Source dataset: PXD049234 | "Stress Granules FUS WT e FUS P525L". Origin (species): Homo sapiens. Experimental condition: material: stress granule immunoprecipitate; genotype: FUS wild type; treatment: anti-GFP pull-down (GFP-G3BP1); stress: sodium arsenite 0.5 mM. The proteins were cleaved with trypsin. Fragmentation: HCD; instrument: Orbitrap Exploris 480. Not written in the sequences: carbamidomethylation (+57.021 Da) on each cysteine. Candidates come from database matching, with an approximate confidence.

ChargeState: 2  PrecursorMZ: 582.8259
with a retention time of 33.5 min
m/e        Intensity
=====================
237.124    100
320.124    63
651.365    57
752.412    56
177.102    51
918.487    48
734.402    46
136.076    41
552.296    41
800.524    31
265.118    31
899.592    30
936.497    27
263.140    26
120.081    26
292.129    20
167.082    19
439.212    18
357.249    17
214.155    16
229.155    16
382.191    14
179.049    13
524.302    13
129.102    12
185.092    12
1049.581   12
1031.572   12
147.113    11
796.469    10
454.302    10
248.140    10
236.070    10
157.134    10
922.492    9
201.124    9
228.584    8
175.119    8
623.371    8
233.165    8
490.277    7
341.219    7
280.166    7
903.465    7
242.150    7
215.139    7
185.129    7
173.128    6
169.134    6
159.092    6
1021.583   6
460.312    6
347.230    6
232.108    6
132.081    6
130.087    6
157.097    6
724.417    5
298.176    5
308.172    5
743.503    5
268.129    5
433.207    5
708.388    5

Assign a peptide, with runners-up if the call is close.
MLHGLVTPSLP
P(correct): 99%

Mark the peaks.
229.155: y2
382.191: b3
439.212: b4
552.296: b5
651.365: b6
752.412: b7
936.497: b9
1049.581: b10
298.176: y3-H2O
734.402: b7-H2O
918.487: b9-H2O
1031.572: b10-H2O
524.302: a5
623.371: a6
724.417: a7
1021.583: a10
308.172: int LHG

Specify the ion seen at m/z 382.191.
At m/z 382.191: b3, corresponding to the first 3 residues (MLH), charge 1+.

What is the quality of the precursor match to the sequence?
The theoretical m/z is 582.8259, which gives an error of 0.0 ppm.

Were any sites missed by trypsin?
None present.